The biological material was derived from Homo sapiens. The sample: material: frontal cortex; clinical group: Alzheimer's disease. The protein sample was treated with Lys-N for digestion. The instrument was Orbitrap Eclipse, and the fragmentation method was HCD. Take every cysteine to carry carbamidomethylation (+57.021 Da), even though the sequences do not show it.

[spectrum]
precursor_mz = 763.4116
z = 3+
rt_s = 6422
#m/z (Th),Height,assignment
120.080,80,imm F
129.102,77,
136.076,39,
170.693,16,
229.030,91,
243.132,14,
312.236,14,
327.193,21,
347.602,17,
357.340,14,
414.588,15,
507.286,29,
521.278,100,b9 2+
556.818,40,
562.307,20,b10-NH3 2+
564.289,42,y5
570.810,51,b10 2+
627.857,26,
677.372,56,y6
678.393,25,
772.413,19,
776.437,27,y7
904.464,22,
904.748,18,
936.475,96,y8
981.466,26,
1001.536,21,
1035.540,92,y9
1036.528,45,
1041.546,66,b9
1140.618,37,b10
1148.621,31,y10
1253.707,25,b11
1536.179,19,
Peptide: PENFRLLGNVLVCVLARNFG
P(correct): 90%
Could also be: none
Mods: only the fixed ones
Molecular formula: C103H166N30O27S
Calculated monoisotopic mass: 2287.2259 Da
Protein: Hemoglobin subunit delta (HBD, P02042)
Protein positions: 101-120
Protein's organism: Homo sapiens
Order not fixed by the main ion series: P1-N9, A16-G20